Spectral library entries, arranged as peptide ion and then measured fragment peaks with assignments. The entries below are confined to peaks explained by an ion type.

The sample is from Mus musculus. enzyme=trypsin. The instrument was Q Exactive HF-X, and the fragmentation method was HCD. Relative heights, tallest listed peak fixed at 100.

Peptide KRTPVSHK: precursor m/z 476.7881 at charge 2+
70.066	10	imm(P)
72.082	9	imm(V)
74.061	6	imm(T)
84.082	81	imm(K-NH3)
110.072	77	imm(H)
129.103	100	y1-H2O
130.087	42	y1-NH3
147.113	71	y1
225.098	7	SH internal
266.162	12	y2-H2O
284.173	16	y2
371.206	5	y3
394.732	5	b7-H2O^2
412.742	34	y7^2
467.785	50	p-H2O^2
554.379	7	a5
582.376	11	b5
641.410	7	a6
669.405	29	b6
778.471	12	a7
806.461	27	b7
824.475	22	y7
ID confidence: 98%

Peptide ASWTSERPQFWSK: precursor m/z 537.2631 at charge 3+
120.081	43	imm(F)
129.102	100	y1-H2O
147.113	27	y1
159.091	55	imm(W)
216.134	15	y2-H2O
234.146	13	y2
420.224	4	y3
582.794	11	y9^2
633.318	24	y10^2
726.360	8	y11^2
769.864	3	y12^2
ID confidence: 99%